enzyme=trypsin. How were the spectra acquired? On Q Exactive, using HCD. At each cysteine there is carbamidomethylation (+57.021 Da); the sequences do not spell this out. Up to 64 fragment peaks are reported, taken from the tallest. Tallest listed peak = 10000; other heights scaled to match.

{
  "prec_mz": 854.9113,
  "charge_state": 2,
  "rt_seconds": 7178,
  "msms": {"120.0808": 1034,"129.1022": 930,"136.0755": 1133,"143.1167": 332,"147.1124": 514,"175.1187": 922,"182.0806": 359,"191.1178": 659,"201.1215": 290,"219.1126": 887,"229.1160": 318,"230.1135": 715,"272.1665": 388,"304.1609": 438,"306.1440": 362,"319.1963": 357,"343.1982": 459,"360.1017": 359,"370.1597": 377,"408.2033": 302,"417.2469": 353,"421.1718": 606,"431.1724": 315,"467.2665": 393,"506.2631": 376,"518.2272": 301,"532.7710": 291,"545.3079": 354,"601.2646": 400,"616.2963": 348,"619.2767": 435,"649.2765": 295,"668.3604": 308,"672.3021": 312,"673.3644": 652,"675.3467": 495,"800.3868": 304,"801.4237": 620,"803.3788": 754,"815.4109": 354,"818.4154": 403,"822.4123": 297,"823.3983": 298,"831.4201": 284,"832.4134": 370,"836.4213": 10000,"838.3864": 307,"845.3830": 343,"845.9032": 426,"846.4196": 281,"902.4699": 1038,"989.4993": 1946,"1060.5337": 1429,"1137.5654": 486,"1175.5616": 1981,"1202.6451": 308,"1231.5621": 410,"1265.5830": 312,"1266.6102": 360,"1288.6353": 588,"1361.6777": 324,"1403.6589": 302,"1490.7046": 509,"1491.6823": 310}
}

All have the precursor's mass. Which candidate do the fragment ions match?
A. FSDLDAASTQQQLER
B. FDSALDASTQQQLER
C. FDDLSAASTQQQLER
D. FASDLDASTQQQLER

D. b and y ions with a match: 10 for A, 13 for B, 10 for C and 17 for D.

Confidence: high
Marked peaks: 120.0808 -> imm(F), 175.1187 -> y1, 191.1178 -> a2, 219.1126 -> b2, 304.1609 -> y2, 306.1440 -> b3, 417.2469 -> y3, 421.1718 -> b4, 545.3079 -> y4, 649.2765 -> b6, 673.3644 -> y5, 801.4237 -> y6, 845.9032 -> precursor-18^2, 902.4699 -> y7, 989.4993 -> y8, 1060.5337 -> y9, 1175.5616 -> y10, 1288.6353 -> y11, 1403.6589 -> y12, 1490.7046 -> y13